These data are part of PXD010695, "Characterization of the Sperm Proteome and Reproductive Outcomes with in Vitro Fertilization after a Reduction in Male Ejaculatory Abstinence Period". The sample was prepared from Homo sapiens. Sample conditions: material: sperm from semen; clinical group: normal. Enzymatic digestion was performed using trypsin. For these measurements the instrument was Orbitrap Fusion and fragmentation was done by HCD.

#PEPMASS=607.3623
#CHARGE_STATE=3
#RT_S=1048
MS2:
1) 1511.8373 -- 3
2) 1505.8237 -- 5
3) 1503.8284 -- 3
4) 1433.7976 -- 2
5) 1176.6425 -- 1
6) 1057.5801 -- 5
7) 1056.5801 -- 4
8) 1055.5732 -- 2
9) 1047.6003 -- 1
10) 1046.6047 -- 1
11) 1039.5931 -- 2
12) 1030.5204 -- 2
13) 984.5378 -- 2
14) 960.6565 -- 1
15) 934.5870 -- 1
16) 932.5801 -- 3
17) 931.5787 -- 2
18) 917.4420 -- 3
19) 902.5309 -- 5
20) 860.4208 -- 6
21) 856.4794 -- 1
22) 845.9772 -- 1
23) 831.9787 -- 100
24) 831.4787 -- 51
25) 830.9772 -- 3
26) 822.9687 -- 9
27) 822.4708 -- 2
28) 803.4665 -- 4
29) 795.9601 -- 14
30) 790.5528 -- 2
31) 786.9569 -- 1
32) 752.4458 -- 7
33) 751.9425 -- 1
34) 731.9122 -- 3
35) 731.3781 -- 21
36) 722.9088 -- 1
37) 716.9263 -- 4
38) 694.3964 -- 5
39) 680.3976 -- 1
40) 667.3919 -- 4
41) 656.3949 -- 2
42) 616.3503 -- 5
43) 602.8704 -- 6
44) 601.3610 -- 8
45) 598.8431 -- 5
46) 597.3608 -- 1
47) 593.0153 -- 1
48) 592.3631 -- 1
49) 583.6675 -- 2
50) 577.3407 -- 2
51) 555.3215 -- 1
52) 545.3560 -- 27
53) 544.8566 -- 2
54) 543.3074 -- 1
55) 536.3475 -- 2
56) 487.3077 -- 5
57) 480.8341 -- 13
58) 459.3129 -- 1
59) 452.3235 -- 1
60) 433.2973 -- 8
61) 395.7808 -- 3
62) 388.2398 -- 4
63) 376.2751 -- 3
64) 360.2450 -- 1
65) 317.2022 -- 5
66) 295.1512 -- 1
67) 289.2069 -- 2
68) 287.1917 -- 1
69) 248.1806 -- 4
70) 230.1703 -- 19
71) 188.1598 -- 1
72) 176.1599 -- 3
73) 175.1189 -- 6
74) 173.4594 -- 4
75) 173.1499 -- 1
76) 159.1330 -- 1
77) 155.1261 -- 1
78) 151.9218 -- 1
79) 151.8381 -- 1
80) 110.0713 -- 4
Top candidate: (tmt)-SAVEDEGLK(tmt)GK(tmt)
Reliability: 99%
Other candidates: none close
Mods: a TMT 6/10/11-plex tag on the N-terminus, a TMT 6/10/11-plex tag on K9 and a TMT 6/10/11-plex tag on K11
Theoretical neutral mass: 1819.0660 Da
Precursor error: -0.5 ppm
Bond coverage: 10 of 10
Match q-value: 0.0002
Organism: Homo sapiens
Observed mass: 1819.065 Da
Residues whose order the peaks leave open: none
Explained peaks:
* 230.17 = tag ion
* 289.21 = a1+
* 317.20 = b1+
* 360.25 = a2+
* 376.28 = y1+
* 388.24 = b2+
* 395.78 = y3++
* 433.30 = y2+
* 452.32 = y4++
* 459.31 = a3+
* 480.83 = y5++
* 487.31 = b3+
* 536.35 = y6-H2O++
* 545.36 = y6++
* 601.36 = prec-H2O+++
* 602.87 = y7++
* 616.35 = b4+
* 667.39 = y8++
* 694.40 = b9++
* 716.93 = y9++
* 722.91 = b10++
* 731.38 = b5+
* 752.45 = y10++
* 790.55 = y3+
* 860.42 = b6+
* 917.44 = b7+
* 960.66 = y5+
* 1030.52 = b8+